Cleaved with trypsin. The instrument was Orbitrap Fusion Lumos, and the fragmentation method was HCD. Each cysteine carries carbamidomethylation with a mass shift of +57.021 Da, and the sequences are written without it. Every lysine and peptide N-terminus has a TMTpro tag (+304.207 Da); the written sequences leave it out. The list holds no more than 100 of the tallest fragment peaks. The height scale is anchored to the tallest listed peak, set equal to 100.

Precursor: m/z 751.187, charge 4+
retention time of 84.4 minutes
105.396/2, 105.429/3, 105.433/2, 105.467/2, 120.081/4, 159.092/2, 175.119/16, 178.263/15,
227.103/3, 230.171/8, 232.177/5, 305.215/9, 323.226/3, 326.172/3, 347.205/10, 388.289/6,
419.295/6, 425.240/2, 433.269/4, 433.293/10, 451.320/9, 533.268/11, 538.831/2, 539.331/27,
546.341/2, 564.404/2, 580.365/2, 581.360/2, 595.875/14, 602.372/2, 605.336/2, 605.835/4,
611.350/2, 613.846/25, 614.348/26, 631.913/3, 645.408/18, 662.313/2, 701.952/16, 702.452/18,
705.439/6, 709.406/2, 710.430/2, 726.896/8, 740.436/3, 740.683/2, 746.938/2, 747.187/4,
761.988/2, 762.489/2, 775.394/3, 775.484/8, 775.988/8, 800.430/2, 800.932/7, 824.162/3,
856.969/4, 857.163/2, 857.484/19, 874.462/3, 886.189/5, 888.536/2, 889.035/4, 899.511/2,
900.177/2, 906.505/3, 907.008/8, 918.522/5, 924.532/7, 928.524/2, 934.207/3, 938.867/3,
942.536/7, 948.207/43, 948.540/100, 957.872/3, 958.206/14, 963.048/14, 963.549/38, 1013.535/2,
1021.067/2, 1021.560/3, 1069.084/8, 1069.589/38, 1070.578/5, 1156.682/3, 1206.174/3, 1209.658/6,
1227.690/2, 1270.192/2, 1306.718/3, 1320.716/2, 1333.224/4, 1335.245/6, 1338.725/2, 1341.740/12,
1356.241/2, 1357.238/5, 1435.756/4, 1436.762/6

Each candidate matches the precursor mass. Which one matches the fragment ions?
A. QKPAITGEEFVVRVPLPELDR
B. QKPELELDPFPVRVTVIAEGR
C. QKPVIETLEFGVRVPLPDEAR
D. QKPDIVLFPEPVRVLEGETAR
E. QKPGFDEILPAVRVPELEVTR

Choice D, QKPDIVLFPEPVRVLEGETAR. b and y ion matches: 6 for A, 7 for B, 5 for C, 22 for D and 7 for E.

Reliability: 99%
Assigned peaks: y1+ 175.119 | y3+ 347.205 | y5+ 533.268 | y6+ 662.313 | y7+ 775.394 | y8+ 874.462 | y11++ 613.846 | y13++ 726.896 | y14++ 800.430 | y15++ 856.969 | y16++ 906.505 | y17++ 963.048 | y19++ 1069.084 | y20+++ 857.163 | b1+ 433.269 | b2++ 433.293 | b4++ 539.331 | b5++ 595.875 | b6++ 645.408 | b7++ 701.952 | b8++ 775.484 | b10++ 888.536 | y9-NH3+ 1013.535 | y11-NH3+ 1209.658 | y11-NH3++ 605.336 | y13-NH3+ 1435.756 | precursor-NH3++++ 746.938 | internal PDI 326.172 | internal PDIV 425.240 | imm. F 120.081 | whole tag 305.215 | y11++ isotope 614.348 | b7++ isotope 702.452 | precursor-NH3++++ isotope 747.187 | b8++ isotope 775.988 | b10++ isotope 889.035 | y13-NH3+ isotope 1436.762